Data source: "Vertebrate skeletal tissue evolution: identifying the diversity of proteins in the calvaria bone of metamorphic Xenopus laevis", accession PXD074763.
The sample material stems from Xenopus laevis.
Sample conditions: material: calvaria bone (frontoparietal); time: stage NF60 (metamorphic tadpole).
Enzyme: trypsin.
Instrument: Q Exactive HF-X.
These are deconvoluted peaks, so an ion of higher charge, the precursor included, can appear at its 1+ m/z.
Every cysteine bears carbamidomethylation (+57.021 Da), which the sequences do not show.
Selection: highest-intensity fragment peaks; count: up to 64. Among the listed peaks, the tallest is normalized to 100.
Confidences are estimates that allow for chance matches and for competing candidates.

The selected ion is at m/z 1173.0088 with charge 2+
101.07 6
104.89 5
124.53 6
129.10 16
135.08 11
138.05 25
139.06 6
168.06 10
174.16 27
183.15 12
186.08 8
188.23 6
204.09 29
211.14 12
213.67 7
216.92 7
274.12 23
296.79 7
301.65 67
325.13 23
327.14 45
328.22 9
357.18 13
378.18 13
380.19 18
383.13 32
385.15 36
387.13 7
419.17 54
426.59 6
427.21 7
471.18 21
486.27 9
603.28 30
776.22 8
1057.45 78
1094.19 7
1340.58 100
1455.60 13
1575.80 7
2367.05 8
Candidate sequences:
- ICEPLGGYDPWPYNYQGCR: 60%
Precursor neutral mass: 2344.003 Da
Fragment matches:
mz,ion
1340.58,y10
1057.45,y8
603.28,internal PLGGYD
274.12,b2
1455.60,y11
387.13,internal CEP
101.07,Q immonium